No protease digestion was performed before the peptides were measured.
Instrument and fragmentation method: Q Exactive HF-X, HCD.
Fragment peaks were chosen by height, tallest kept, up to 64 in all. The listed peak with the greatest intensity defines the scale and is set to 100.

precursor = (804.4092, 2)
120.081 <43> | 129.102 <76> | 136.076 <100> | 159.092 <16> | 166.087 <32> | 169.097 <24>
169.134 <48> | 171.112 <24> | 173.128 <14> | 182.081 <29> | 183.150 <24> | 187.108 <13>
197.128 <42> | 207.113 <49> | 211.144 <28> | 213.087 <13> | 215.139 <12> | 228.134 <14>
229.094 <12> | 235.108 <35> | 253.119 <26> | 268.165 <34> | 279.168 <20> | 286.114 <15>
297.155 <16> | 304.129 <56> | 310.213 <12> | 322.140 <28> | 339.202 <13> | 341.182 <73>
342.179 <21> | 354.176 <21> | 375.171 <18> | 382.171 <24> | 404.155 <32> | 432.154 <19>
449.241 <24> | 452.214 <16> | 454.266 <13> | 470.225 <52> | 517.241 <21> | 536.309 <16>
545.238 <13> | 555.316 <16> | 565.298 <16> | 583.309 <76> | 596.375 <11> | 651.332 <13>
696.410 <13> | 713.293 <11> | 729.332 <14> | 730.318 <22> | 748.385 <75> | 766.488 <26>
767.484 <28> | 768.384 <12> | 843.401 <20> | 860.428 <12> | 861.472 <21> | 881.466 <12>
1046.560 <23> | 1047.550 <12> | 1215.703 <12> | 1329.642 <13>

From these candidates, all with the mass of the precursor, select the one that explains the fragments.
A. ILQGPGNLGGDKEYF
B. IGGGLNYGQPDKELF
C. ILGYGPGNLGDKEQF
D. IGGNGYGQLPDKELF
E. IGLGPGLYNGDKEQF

Option: D; peptide: IGGNGYGQLPDKELF.

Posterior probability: 0.99
Peak annotations:
immonium F	120.081
immonium Y	136.076
y1	166.087
b2	171.112
b3	228.134
GGN internal	229.094
y2	279.168
GGNG internal	286.114
QLP internal	339.202
PDK internal	341.182
b4	342.179
b5-NH3	382.171
LPDK internal	454.266
PDKE internal	470.225
y4	536.309
b6-NH3	545.238
PDKEL internal	583.309
y5	651.332
b8-H2O	729.332
b8-NH3	730.318
y6	748.385
b9-NH3	843.401
b9	860.428
y7	861.472
y9	1046.560
b13	1329.642